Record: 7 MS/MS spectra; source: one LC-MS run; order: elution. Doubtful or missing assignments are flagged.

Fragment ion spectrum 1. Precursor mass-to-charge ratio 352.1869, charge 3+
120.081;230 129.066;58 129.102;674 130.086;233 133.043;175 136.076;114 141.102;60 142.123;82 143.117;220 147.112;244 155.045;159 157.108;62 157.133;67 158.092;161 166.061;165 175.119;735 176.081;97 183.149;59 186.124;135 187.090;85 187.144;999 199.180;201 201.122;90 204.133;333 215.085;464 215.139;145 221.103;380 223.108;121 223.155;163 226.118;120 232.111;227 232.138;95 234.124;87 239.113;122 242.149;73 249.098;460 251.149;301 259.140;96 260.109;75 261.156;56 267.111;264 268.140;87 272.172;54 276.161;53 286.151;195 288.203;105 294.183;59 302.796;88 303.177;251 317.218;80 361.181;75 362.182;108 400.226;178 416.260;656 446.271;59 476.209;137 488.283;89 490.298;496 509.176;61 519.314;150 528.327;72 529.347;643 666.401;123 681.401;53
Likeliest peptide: C[Carbamidomethyl]VEHLLQR [0.99]
Cleavages seen: 6 of 7
Identified fragments:
y1 175.119
y2 303.177
y3 416.260
y4 529.347
y5 666.401
b2 260.109
y1-H2O 157.108
y1-NH3 158.092
y2-NH3 286.151
a1 133.043
a2 232.111

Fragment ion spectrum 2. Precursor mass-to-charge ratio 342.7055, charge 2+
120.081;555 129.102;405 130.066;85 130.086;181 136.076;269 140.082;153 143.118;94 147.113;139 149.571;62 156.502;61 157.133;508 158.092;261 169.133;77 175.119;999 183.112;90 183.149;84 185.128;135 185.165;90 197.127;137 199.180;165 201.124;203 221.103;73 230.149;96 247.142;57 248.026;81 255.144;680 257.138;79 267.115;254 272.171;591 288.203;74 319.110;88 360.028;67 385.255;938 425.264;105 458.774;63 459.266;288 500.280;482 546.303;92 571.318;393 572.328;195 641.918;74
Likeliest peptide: ALAANPK [0.55]
Identified fragments:
y1 147.113
y5 500.280
b2 185.128
y1-H2O 129.102
y1-NH3 130.086
a2 157.133

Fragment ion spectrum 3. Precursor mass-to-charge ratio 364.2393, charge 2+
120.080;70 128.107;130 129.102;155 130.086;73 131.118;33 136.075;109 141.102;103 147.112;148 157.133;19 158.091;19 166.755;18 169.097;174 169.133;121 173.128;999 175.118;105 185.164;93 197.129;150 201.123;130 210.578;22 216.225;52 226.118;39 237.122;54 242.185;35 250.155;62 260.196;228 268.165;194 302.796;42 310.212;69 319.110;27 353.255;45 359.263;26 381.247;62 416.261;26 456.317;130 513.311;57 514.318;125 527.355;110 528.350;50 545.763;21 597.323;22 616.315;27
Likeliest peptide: SIAPVLK [0.90] / SLAPVLK [0.05]
Cleavages seen: 5 of 6
Identified fragments (best match):
y1 147.112
y2 260.196
y3 359.263
y4 456.317
y5 527.355
b2 201.123
y1-H2O 129.102
y1-NH3 130.086
y2-H2O 242.185
a2 173.128
internal AP-CO 141.102
internal AP 169.097
internal PV-CO 169.133
internal PV 197.129
internal APV 268.165
internal PVL 310.212
internal IAPV 381.247

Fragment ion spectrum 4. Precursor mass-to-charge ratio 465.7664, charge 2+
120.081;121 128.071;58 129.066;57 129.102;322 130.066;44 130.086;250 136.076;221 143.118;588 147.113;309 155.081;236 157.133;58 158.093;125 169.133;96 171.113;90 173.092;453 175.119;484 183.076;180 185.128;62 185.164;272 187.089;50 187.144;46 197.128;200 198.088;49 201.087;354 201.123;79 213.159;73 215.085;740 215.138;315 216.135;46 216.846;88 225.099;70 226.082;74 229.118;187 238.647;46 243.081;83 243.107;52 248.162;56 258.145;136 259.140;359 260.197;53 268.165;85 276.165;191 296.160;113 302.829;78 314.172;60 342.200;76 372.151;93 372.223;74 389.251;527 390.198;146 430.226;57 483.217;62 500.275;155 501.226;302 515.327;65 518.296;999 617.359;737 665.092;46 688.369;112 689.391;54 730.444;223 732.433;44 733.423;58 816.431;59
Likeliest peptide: EALVEITR [0.99]
Cleavages seen: 6 of 7
Identified fragments:
y1 175.119
y2 276.165
y3 389.251
y4 518.296
y5 617.359
y6 730.444
b2 201.087
b3 314.172
y1-NH3 158.093
y2-NH3 259.140
y3-NH3 372.223
y4-H2O 500.275
b2-H2O 183.076
b3-H2O 296.160
a2 173.092
internal AL-CO 157.133
internal AL 185.128
internal LV-CO 185.164
internal IT-CO 187.144
internal IT-H2O 197.128
internal VE-CO 201.123
internal LV 213.159
internal IT 215.138
internal VE 229.118
internal LVE 342.200

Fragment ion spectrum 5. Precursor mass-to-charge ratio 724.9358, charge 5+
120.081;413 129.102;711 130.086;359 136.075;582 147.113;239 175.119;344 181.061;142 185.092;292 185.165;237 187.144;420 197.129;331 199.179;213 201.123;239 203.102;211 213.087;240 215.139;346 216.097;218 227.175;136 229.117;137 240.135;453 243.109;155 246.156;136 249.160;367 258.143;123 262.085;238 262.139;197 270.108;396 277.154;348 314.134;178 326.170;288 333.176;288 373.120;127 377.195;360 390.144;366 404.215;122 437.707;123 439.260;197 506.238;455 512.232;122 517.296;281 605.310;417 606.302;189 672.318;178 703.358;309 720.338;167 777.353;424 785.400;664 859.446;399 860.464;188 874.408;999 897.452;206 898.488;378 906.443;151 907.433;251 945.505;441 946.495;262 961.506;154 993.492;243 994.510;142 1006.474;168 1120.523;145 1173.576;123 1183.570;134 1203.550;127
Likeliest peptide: TTEKPDIIIAATHMGHYDDGNHGSNAPGDVEMAR [0.90]
Cleavages seen: 13 of 33
Identified fragments:
y1 175.119
y2 246.156
y3 377.195
y4 506.238
y5 605.310
y6 720.338
y7 777.353
y8 874.408
y8 2+ 437.707
y12 1203.550
b2 203.102
b6 672.318
b7 785.400
b8 898.488
b2-H2O 185.092
b3-H2O 314.134
internal PGD 270.108
internal PDI 326.170
Y immonium 136.075

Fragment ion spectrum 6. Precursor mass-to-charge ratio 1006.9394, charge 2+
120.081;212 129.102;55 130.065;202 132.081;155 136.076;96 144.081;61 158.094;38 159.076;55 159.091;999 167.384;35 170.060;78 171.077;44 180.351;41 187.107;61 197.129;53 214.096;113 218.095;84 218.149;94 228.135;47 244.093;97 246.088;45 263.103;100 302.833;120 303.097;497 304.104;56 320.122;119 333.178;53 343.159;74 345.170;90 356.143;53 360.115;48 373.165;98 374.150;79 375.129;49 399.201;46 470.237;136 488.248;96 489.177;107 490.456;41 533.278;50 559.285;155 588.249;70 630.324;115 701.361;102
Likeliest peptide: NMQDVQTSELFDVWWD [0.90]
Cleavages seen: 5 of 15
Identified fragments:
y2 320.122
b2 246.088
b3 374.150
b4 489.177
b5 588.249
b3-H2O 356.143
a2 218.095
internal QDV 343.159
F immonium 120.081
W immonium 159.091

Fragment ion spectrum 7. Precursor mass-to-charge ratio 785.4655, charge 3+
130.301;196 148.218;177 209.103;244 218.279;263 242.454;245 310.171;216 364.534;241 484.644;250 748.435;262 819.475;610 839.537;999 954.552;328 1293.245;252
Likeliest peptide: AHILEALAVALANIDPVIELIR [0.60]
Identified fragments:
y7 839.537
y8 954.552
b2 209.103
b7 748.435
b8 819.475

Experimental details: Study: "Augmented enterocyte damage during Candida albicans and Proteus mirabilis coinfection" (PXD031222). The study covers Candida albicans and Proteus mirabilis HI4320. Recorded for this sample: strain: HI4320; medium: KBM cell culture medium; treatment: none (unconditioned medium); time: 5 h. Digestion of the proteins employed trypsin. What were the spectra measured on? Q Exactive HF.